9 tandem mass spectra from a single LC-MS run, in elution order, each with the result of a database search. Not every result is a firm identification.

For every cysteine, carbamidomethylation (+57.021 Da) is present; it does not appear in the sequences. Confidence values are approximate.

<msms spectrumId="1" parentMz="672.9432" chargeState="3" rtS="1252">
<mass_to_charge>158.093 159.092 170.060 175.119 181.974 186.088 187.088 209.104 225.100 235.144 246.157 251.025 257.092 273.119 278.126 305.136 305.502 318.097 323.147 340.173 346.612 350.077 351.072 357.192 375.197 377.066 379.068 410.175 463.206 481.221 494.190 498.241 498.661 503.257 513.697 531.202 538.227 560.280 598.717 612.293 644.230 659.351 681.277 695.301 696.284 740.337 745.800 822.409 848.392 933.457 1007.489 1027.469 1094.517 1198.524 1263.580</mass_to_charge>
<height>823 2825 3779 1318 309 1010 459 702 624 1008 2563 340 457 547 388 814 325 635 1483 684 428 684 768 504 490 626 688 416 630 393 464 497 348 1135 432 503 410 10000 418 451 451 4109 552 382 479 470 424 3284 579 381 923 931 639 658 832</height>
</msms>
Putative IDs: no peptide assigned
Precursor neutral mass: 2015.808 Da

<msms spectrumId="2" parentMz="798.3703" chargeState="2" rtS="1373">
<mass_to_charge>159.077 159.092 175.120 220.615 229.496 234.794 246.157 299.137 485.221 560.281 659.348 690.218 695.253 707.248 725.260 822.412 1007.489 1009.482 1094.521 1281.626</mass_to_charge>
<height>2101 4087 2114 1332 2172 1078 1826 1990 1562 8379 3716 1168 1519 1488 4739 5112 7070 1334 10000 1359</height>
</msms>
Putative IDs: none found
Precursor neutral mass: 1594.726 Da

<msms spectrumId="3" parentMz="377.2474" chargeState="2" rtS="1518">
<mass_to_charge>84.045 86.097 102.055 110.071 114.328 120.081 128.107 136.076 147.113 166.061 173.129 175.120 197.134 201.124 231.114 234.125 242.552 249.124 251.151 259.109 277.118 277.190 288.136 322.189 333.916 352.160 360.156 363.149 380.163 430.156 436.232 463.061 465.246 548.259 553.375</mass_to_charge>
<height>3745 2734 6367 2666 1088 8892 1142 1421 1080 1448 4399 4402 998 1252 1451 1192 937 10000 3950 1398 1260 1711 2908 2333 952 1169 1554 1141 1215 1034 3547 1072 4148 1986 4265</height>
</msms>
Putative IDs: no confident match
Precursor neutral mass: 752.480 Da

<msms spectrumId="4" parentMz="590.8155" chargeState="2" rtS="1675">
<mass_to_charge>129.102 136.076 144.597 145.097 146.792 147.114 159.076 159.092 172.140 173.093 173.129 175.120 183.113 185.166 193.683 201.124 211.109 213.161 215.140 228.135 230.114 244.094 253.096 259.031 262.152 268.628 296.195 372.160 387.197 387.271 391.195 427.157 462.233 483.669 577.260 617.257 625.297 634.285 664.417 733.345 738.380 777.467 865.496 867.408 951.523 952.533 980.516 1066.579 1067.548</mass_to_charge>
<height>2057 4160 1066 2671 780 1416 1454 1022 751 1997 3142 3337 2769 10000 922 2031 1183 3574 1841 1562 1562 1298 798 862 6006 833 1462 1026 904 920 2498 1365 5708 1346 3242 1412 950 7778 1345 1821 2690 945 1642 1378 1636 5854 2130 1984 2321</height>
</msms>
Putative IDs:
#1 ISLELNYSNK [95%]
Explained intensity: 23%; Bonds covered: 5 of 9; Precursor neutral mass: 1179.616 Da
Fragment assignments:
147.114,y1
625.297,y5
738.380,y6
980.516,y8
1067.548,y9
201.124,b2
129.102,y1-18
183.113,b2-18
296.195,b3-18
173.129,a2
136.076,immonium Y

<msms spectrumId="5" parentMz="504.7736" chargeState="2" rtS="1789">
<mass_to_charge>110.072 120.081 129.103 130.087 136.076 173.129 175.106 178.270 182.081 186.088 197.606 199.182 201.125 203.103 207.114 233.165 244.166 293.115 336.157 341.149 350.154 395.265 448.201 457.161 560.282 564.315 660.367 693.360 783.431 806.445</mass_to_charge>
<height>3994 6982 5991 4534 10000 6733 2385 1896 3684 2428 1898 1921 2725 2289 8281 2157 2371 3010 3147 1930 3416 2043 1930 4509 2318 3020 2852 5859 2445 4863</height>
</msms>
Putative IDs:
#1 TTIEEFIR [70%]
Precursor neutral mass: 1007.533 Da
Fragment assignments:
564.315,y4
693.360,y5
806.445,y6
203.103,b2
175.106,a2
120.081,immonium F

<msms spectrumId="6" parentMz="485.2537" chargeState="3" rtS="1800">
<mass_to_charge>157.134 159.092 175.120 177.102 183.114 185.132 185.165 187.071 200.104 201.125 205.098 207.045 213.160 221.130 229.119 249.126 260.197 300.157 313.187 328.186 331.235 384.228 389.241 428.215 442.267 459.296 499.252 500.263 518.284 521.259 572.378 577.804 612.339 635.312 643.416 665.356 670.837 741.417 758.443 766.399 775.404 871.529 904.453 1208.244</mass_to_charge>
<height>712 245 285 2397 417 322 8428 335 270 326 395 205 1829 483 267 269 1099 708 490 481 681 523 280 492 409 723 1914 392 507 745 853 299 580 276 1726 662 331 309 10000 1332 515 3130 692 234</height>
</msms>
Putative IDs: no confident match
Precursor neutral mass: 1452.739 Da

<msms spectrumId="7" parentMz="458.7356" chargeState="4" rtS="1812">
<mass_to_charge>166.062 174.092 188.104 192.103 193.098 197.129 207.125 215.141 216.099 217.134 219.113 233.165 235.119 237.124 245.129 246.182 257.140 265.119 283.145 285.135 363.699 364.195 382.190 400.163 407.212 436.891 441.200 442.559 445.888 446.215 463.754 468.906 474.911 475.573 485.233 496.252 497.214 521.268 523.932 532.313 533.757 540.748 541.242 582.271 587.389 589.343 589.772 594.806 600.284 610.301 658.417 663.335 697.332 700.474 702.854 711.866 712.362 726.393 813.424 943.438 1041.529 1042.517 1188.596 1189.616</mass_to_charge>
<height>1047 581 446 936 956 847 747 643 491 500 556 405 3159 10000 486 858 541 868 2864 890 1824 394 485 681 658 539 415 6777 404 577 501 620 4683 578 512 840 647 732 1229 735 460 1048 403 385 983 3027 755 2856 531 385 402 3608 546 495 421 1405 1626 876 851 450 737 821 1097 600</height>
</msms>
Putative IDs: not identified
Precursor neutral mass: 1830.913 Da

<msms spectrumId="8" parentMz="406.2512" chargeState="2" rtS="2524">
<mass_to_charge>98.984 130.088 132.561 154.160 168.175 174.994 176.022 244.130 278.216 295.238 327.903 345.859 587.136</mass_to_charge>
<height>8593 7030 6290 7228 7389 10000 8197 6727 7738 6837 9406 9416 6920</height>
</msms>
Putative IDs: unassigned
Precursor neutral mass: 810.488 Da

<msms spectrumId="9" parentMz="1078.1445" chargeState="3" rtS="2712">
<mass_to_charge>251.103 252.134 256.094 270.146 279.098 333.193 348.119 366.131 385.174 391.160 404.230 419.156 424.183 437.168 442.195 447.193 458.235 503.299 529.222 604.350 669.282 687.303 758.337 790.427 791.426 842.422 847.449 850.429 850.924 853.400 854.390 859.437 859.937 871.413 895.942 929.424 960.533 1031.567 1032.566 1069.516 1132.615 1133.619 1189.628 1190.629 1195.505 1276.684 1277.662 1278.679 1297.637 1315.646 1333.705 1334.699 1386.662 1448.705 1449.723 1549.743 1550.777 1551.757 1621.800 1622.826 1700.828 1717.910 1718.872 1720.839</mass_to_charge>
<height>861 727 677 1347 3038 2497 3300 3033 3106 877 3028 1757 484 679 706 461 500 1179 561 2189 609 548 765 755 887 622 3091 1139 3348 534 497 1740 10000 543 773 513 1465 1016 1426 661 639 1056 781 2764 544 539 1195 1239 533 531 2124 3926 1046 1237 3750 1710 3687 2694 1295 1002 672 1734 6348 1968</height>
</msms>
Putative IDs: no reliable match
Precursor neutral mass: 3231.412 Da
Several fragments fit a peptide of similar m/z: YDSAPATDGSGTALGWTVAWK, charge 2, m/z 1077.52; its peaks: b2 279.098, y2 333.193, b3 366.131, y3 404.230, b4 437.168, y4 503.299, y5 604.350, y6 790.427, y7 847.449, y8 960.533, y9 1031.567, y10 1132.615, y11 1189.628

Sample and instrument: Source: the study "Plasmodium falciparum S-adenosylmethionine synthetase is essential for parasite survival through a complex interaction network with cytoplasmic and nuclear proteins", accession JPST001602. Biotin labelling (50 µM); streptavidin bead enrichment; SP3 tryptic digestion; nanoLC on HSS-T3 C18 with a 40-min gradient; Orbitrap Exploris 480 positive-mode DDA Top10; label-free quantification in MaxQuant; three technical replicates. Recorded for this sample: organism: Plasmodium falciparum; strain: NF54; extract: streptavidin pull-down of biotinylated proteins; method: nanoLC-MS/MS Orbitrap Exploris 480 DDA positive mode. Proteolytic enzyme: trypsin. Fragmentation: HCD.